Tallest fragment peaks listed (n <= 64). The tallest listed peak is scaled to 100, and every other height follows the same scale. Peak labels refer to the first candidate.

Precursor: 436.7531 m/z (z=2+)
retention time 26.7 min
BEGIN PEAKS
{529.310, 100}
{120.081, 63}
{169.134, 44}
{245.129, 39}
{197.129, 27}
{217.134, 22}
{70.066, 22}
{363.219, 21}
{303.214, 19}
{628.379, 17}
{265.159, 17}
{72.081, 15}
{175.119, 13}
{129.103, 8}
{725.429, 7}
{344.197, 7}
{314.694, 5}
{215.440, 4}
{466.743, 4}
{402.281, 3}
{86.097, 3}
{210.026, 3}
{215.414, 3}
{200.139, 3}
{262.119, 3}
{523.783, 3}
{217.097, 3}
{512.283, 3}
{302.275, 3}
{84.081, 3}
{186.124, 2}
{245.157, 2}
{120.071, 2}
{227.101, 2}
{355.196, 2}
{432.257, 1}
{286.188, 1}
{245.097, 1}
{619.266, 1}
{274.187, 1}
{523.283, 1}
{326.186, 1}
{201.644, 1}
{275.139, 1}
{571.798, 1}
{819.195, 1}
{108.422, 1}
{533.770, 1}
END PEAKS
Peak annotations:
  175.119 y1+
  303.214 y2+
  432.257 y3+
  529.310 y4+
  265.159 y4++
  628.379 y5+
  314.694 y5++
  725.429 y6+
  363.219 y6++
  245.129 b2+
  344.197 b3+
  286.188 y2-NH3+
  512.283 y4-NH3+
  326.186 b3-H2O+
  217.134 a2+
  169.134 internal PV-CO
  197.129 internal PV
  227.101 internal PE
  355.196 internal PEK
  70.066 P immonium
  72.081 V immonium
  84.081 K-NH3 immonium
  120.081 F immonium
Proposed sequence: FPVPEKR [0.99]
Chemical formula: C41H65N11O10
Monoisotopic mass: 871.4916 Da
Error: +0.1 ppm
Intensity explained: 88%
Cleavages seen: 6 of 6
Protein: Photosystem II 11 kDa protein (PSB, D8LJ72)
Protein's organism: Ectocarpus siliculosus
Observed mass: 871.492 Da
Residues whose order the peaks leave open: none

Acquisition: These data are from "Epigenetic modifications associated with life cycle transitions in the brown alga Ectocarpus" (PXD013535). Sampled organism(s): Ectocarpus siliculosus. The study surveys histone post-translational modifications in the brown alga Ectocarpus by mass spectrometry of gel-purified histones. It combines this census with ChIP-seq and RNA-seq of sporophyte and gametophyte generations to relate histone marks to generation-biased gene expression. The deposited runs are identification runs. Sample details: strain: Ec32; material: histones from isolated nuclei; extract: acid-extracted histones, SDS-PAGE gel band, protease digest. Cleaved with trypsin. Instrument: Q Exactive HF-X, HCD.